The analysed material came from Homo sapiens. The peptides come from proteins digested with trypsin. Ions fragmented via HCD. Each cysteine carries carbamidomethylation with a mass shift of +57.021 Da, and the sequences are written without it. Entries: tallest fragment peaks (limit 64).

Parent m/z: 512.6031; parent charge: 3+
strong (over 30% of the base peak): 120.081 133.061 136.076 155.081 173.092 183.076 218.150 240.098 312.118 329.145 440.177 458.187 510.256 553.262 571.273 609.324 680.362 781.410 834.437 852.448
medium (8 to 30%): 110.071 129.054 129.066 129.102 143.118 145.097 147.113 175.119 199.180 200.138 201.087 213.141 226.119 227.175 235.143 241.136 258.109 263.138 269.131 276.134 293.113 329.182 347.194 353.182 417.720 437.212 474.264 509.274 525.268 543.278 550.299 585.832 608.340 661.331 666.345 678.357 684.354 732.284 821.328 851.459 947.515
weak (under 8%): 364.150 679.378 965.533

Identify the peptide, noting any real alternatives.
EAEQILATAVYQ[Deamidated]AK
P(correct): 0.99

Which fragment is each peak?
129.102 -> y1-H2O | 136.076 -> immonium Y | 147.113 -> y1 | 173.092 -> a2 | 183.076 -> b2-H2O | 199.180 -> internal IL-CO | 200.138 -> y2-H2O | 201.087 -> b2 | 218.150 -> y2 | 227.175 -> internal IL | 235.143 -> internal VY-CO | 240.098 -> internal EQ-H2O | 258.109 -> internal EQ | 263.138 -> internal VY | 293.113 -> internal YQ[Deamidated] | 312.118 -> b3-H2O | 329.145 -> internal AEQ | 329.182 -> y3-H2O | 347.194 -> y3 | 364.150 -> internal YQ[Deamidated]A | 417.720 -> y8-H2O++ | 440.177 -> b4-H2O | 458.187 -> b4 | 474.264 -> y9-H2O++ | 510.256 -> y4 | 543.278 -> a5 | 553.262 -> b5-H2O | 571.273 -> b5 | 609.324 -> y5 | 666.345 -> b6-H2O | 680.362 -> y6 | 684.354 -> b6 | 781.410 -> y7 | 834.437 -> y8-H2O | 852.448 -> y8 | 947.515 -> y9-H2O | 965.533 -> y9

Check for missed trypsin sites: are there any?
It has none.

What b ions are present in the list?
b2, b4, b5 and b6.

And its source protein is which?
Mediator of RNA polymerase II transcription subunit 4 (MED4, Q9NPJ6), residues 116 to 129.